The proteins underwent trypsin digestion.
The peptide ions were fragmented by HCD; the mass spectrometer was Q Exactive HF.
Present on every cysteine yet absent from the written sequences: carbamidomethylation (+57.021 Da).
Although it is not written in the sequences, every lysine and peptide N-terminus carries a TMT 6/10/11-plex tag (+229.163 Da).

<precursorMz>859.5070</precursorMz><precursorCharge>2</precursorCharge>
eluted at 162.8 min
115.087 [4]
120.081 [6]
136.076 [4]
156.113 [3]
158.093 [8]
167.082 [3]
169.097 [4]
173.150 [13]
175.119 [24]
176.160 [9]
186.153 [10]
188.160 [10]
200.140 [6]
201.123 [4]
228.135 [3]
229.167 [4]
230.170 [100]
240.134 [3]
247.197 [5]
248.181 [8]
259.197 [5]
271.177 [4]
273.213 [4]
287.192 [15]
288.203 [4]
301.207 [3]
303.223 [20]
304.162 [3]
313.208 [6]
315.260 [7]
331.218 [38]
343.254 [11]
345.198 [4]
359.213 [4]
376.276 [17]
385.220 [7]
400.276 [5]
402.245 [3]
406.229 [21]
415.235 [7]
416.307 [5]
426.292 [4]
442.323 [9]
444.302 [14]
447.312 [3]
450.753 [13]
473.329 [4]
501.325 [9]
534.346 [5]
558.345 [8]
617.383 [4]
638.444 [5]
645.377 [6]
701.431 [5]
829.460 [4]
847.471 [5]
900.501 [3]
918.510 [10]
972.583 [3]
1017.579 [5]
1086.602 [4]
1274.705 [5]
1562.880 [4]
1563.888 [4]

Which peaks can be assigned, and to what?
158.093 is y1-NH3, 175.119 is y1, 228.135 is internal-LGG, 230.170 is intact tag, 271.177 is y2-NH3, 288.203 is y2, 303.223 is a1, 331.218 is b1, 385.220 is y3-NH3, 402.245 is y3, 416.307 is a2, 426.292 is b2-H2O, 444.302 is b2, 473.329 is a3, 501.325 is b3, 558.345 is b4, 617.383 is a5, 645.377 is b5, 701.431 is y6, 829.460 is b7-H2O, 847.471 is b7, 900.501 is b8-H2O, 918.510 is b8, 972.583 is y9, 1017.579 is b9, 1086.602 is b10-H2O, 1274.705 is y13

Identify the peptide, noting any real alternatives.
1) TLGGSTTAVSLVNLR (confidence 99%)

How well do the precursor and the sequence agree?
Error in ppm: +3.4 (calculated m/z 859.5041).

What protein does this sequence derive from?
Amine oxidase domain-containing protein (EHUX00137_LOCUS8369, A0A7S3RUK1), residues 233 to 247 (shared; other genes: 4).

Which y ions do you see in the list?
y1, y2, y3, y6, y9 and y13.